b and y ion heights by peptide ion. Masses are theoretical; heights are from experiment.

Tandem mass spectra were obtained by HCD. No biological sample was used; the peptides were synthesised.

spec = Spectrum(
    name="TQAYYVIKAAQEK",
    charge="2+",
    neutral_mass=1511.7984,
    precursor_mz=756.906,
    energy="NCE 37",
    mzs=[147.113, 230.114, 276.155, 301.151, 404.214, 443.771, 464.214, 475.251, 525.303, 546.288, 627.277, 642.353, 674.383, 787.467, 886.536, 1049.599, 1212.662, 1283.699],
    intensities=[90, 999, 60, 659, 60, 20, 40, 190, 30, 360, 30, 30, 310, 290, 260, 270, 160, 170],
    ion=["y1", "b2", "y2", "b3", "y3", "y8++", "b4", "y4", "y9++", "y5", "b5", "y11++", "y6", "y7", "y8", "y9", "y10", "y11"]
)

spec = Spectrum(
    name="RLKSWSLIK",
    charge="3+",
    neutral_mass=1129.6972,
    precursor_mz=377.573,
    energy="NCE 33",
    mzs=[147.113, 187.144, 243.163, 260.197, 270.192, 336.203, 373.281, 398.287, 460.313, 485.319, 646.392, 671.399, 758.431, 871.515],
    intensities=[999, 50, 150, 420, 270, 40, 90, 320, 370, 140, 70, 50, 120, 120],
    ion=["y1", "y3++", "b4++", "y2", "b2", "b5++", "y3", "b3", "y4", "b4", "y5", "b5", "b6", "b7"]
)

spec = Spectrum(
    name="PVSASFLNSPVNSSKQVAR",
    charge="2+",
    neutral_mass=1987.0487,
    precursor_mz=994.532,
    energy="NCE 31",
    mzs=[175.119, 197.128, 246.156, 284.160, 345.224, 355.198, 442.230, 473.283, 543.307, 589.298, 688.410, 700.386, 702.382, 773.920, 775.442, 816.425, 817.436, 852.955, 889.485, 896.471, 903.457, 946.005, 1085.606, 1172.638, 1286.681, 1399.765, 1546.834, 1633.866, 1643.839, 1704.903],
    intensities=[190, 143, 143, 190, 95, 95, 95, 48, 95, 143, 95, 95, 95, 95, 143, 95, 143, 143, 143, 428, 143, 95, 951, 666, 999, 476, 238, 190, 48, 48],
    ion=["y1", "b2", "y2", "b3", "y3", "b4", "b5", "y4", "y10++", "b6", "y6", "y13++", "b7", "y14++", "y7", "b8", "y15++", "y16++", "y8", "y17++", "b9", "y18++", "y10", "y11", "y12", "y13", "y14", "y15", "b16", "y16"]
)

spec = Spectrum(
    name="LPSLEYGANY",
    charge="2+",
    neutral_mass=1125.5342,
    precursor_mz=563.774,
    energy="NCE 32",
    mzs=[182.081, 211.144, 296.124, 298.176, 411.260, 540.303, 703.366, 760.388, 831.425, 945.468],
    intensities=[999, 80, 180, 170, 90, 380, 130, 410, 200, 140],
    ion=["y1", "b2", "y2", "b3", "b4", "b5", "b6", "b7", "b8", "b9"]
)

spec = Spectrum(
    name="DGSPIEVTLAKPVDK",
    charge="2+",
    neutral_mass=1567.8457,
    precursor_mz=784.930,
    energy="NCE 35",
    mzs=[147.113, 173.056, 260.088, 262.140, 357.140, 361.208, 458.261, 470.225, 550.322, 586.356, 599.267, 606.864, 655.390, 657.393, 698.336, 727.417, 770.477, 871.525, 970.593, 1099.636, 1212.720],
    intensities=[210, 80, 100, 240, 150, 50, 999, 110, 50, 240, 100, 30, 270, 260, 60, 30, 170, 450, 270, 320, 80],
    ion=["y1", "b2", "b3", "y2", "b4", "y3", "y4", "b5", "y10++", "y5", "b6", "y11++", "y12++", "y6", "b7", "y14++", "y7", "y8", "y9", "y10", "y11"]
)

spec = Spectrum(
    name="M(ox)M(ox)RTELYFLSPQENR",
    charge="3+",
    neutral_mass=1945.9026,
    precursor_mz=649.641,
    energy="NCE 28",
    mzs=[175.119, 289.162, 322.162, 341.138, 365.678, 397.680, 418.204, 422.220, 479.212, 495.754, 546.263, 552.746, 609.288, 643.316, 652.804, 681.269, 730.348, 794.354, 843.432, 957.417, 990.500, 1104.485, 1153.564, 1217.569, 1304.601],
    intensities=[40, 50, 420, 40, 220, 140, 50, 20, 240, 20, 80, 370, 90, 999, 80, 90, 939, 310, 370, 450, 180, 290, 50, 60, 50],
    ion=["y1", "y2", "y5++", "b5++", "y6++", "b6++", "y3", "y7++", "b7++", "y8++", "y4", "b8++", "b9++", "y5", "b10++", "b5", "y6", "b6", "y7", "b7", "y8", "b8", "y9", "b9", "b10"]
)

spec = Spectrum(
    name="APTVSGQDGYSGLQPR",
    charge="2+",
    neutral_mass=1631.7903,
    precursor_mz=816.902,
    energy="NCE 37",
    mzs=[169.097, 175.119, 270.145, 272.172, 369.213, 400.230, 570.336, 657.368, 820.431, 877.453, 992.480, 1120.538, 1177.560, 1264.592, 1363.660, 1464.708],
    intensities=[300, 80, 490, 260, 60, 70, 100, 260, 60, 899, 330, 150, 480, 999, 240, 240],
    ion=["b2", "y1", "b3", "y2", "b4", "y3", "y5", "y6", "y7", "y8", "y9", "y10", "y11", "y12", "y13", "y14"]
)

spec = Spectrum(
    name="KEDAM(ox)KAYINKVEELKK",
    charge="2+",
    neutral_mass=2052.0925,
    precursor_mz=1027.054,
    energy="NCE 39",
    mzs=[147.113, 258.145, 275.208, 373.172, 388.292, 444.209, 517.334, 646.377, 654.834, 719.339, 745.445, 873.540, 953.440, 987.583, 1100.667, 1180.567, 1263.731, 1334.768, 1462.863],
    intensities=[409, 272, 999, 454, 363, 363, 363, 318, 136, 182, 227, 272, 136, 227, 272, 136, 272, 454, 136],
    ion=["y1", "b2", "y2", "b3", "y3", "b4", "y4", "y5", "b11++", "b6", "y6", "y7", "b8", "y8", "y9", "b10", "y10", "y11", "y12"]
)

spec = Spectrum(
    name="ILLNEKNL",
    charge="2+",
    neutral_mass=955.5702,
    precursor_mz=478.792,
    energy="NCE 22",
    mzs=[132.102, 227.175, 246.145, 340.259, 365.708, 374.240, 413.245, 422.250, 454.302, 503.282, 583.345, 617.325, 711.440, 730.409, 825.483, 843.493],
    intensities=[60, 799, 40, 90, 120, 50, 50, 80, 30, 60, 30, 280, 40, 999, 80, 180],
    ion=["y1", "b2", "y2", "b3", "y6++", "y3", "b7++", "y7++", "b4", "y4", "b5", "y5", "b6", "y6", "b7", "y7"]
)